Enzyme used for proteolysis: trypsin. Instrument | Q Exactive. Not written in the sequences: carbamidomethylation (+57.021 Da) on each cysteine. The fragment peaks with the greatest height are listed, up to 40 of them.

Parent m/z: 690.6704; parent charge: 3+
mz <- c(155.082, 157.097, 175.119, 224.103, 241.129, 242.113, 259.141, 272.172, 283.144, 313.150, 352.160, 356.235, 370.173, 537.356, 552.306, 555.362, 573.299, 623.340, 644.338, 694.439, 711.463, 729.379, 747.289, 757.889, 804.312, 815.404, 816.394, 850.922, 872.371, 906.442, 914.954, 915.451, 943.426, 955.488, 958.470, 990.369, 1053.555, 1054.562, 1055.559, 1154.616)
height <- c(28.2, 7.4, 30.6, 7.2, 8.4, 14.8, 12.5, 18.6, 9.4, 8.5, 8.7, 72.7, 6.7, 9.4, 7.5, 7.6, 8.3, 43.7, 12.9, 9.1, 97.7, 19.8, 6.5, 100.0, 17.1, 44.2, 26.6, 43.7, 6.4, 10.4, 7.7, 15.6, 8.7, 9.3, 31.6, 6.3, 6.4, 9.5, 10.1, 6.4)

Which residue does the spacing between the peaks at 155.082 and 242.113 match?
The difference is 87.031, which corresponds to serine (S), residue mass 87.032.

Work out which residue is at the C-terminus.
Arginine, symbol R.

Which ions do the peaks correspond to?
b2 155.082
y1 175.119
b3-H2O 224.103
b3 242.113
internal PSQ 313.150
b4-H2O 352.160
y6++ 356.235
b4 370.173
internal PLGIR 537.356
y10++ 552.306
y12++ 623.340
y6-NH3 694.439
y6 711.463
y14++ 729.379
y15++ 757.889
y16++ 815.404
y17++ 850.922
y18-NH3++ 906.442
y18++ 914.954
y18++ iso1 915.451
y19++ 958.470

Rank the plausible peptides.
GPSQADGPDAAGGYDPLGIRR
Probability correct: 0.99
Other candidates: none

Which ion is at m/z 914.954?
That peak, m/z 914.954, is y18++: the last 18 residues (QADGPDAAGGYDPLGIRR), charge 2+.